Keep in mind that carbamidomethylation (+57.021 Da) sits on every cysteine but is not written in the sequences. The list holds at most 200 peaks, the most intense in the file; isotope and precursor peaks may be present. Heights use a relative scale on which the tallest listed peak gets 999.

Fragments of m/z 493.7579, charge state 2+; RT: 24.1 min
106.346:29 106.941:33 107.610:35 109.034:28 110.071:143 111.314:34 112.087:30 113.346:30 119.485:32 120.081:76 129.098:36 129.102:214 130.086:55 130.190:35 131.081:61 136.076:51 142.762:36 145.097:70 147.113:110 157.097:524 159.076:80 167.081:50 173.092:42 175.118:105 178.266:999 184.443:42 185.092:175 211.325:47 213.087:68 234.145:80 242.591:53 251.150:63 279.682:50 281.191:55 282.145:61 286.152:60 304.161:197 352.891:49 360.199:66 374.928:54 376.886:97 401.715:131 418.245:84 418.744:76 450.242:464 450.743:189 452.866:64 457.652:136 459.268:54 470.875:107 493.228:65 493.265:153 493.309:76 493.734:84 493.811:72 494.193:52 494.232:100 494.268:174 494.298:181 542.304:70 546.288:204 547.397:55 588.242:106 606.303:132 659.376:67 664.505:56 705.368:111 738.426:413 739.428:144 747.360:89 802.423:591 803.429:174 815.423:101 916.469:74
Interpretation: SPPVM(ox)VAGGR - very high, 99%
Modified residues: oxidation on M5
Molecular formula: C41H71N13O13S
Calculated mass: 985.5015 Da
Mass error: -0.3 ppm
Explained intensity: 41%
Bonds covered: 7 of 9
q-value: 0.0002
From protein: Flotillin (FLOT1, A0A2I3LK29)
Position in protein: 19-28
Explained peaks: 112.087: imm R-17, 157.097: a2, 167.081: b2-18, 175.118: y1, 185.092: b2, 282.145: b3, 360.199: y4, 401.715: y8^2, 418.245: y9-64^2, 418.744: y9-64^2+i, 450.242: y9^2, 450.743: y9^2+i, 459.268: y5, 542.304: y6-64, 606.303: y6, 705.368: y7, 738.426: y8-64, 739.428: y8-64+i, 802.423: y8, 803.429: y8+i

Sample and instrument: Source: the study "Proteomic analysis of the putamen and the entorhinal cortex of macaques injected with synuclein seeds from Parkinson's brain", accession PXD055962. Sample conditions: organism: Papio (baboon). Digest: trypsin. Instrument: Orbitrap Fusion Lumos (fragmentation by HCD).